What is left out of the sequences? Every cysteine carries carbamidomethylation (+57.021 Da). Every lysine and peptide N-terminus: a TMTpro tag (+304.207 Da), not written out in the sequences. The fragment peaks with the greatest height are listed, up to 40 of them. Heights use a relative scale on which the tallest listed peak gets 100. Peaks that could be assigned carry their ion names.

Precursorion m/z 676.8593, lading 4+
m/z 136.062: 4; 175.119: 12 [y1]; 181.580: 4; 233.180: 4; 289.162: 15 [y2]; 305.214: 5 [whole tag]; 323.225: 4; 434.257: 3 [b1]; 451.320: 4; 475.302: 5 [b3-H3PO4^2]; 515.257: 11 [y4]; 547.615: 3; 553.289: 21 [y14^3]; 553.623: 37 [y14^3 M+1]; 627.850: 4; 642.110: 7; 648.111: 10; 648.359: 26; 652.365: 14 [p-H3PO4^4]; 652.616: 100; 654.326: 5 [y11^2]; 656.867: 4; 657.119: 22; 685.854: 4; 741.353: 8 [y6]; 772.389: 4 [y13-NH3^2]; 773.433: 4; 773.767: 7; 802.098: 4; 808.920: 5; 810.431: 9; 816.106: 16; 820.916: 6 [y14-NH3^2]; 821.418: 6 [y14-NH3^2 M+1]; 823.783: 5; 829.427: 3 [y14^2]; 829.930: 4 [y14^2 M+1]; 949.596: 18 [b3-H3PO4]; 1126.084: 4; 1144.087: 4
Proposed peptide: EKT[Phospho]PPRPQGQRPEPENR
Certainty: fairly high, 90%
Alternatives: -
Modifications: phosphorylation on T3; Monoisotopic mass: 2703.4103 Da; Precursor error: -0.8 ppm; Share of listed intensity explained: 41%; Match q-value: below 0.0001; Protein: E3 ubiquitin-protein ligase RNF185 (RNF185, Q96GF1); Protein positions: 104-120; Protein's organism: Homo sapiens; Precursor neutral mass: 2703.408 Da; Order not shown by the fragments: K2-T3, P4-R6, P7-R11, P12-E13, P14-E15

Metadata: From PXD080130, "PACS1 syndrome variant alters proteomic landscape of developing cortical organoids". Species sampled: Homo sapiens. Protease for the digest: trypsin. The instrument was Orbitrap Fusion Lumos, and the fragmentation method was HCD.